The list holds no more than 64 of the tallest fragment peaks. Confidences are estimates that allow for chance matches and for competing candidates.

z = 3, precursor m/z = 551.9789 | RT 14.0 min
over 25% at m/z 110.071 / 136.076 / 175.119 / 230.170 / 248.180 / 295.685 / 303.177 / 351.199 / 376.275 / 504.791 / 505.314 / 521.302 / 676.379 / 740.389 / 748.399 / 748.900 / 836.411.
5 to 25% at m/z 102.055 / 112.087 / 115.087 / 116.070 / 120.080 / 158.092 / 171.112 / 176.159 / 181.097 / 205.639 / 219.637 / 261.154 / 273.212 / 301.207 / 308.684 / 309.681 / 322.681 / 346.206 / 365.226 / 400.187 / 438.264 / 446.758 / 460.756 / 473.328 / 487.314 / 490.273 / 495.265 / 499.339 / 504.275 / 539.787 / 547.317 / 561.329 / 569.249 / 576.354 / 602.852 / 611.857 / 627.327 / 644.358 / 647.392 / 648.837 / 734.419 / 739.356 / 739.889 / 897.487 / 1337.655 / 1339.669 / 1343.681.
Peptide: [TMT6plex]-REEIYSAAEK[TMT6plex]
Probability correct: 0.99
Other possibilities: none
Molecular formula: C67[13C]8H122N16[15N]2O23
Calculated monoisotopic mass: 1652.9139 Da
Mass error: +0.6 ppm
Backbone bonds with an ion: 7 of 9
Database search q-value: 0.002
Precursor neutral mass: 1652.915 Da
What each peak is:
mz,ion
102.055,E immonium
112.087,R-NH3 immonium
136.076,Y immonium
230.170,tag ion
322.681,b_3^2
376.275,y_1
460.756,b_5^2
487.314,a_2
495.265,b_6-H2O^2
504.275,b_6^2
505.314,y_2
539.787,b_7^2
576.354,y_3
627.327,b_3-NH3
644.358,b_3
647.392,y_4
734.419,y_5
897.487,y_6

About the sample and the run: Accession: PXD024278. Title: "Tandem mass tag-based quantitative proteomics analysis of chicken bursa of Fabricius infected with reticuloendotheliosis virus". The analysed material came from Gallus gallus. The sample: strain: specific-pathogen-free chicken; material: bursa of Fabricius; fraction: 5. Digest: trypsin. The measurements used Q Exactive Plus as the mass spectrometer and HCD for fragmentation.